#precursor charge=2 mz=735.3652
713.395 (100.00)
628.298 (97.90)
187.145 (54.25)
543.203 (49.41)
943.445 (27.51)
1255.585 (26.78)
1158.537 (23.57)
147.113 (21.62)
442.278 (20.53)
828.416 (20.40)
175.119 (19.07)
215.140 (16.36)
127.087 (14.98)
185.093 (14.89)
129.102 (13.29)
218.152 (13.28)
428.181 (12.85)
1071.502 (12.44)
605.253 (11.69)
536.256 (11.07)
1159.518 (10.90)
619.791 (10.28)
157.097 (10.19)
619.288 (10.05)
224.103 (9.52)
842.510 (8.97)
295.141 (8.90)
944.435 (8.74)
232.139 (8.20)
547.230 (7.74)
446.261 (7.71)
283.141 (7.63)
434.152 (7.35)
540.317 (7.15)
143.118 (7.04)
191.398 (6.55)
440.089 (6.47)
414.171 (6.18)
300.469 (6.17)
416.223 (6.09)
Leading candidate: TLPSQDDPSSPIGR
Match confidence: confident
Mods: none
Precursor mass error: +0.0 ppm
Share of listed intensity explained: 72%
Organism: Craspedostauros australis
Stretches of unproven order: T1-L2, P8-S10, P11-I12
Peak annotations:
  175.119 y1
  232.139 y2
  442.278 y4
  713.395 y7
  828.416 y8
  943.445 y9
  1071.502 y10
  536.256 y10²⁺
  1158.537 y11
  1255.585 y12
  628.298 y12²⁺
  215.140 b2
  619.288 y12-H2O²⁺
  619.791 y12-NH3²⁺
  187.145 a2
  157.097 int PS-CO
  185.093 int PS
  543.203 int PSQDD

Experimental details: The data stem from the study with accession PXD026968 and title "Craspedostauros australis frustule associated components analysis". The biological source of the sample is Craspedostauros australis. Cleaved with trypsin. The measurements were made on Q Exactive HF.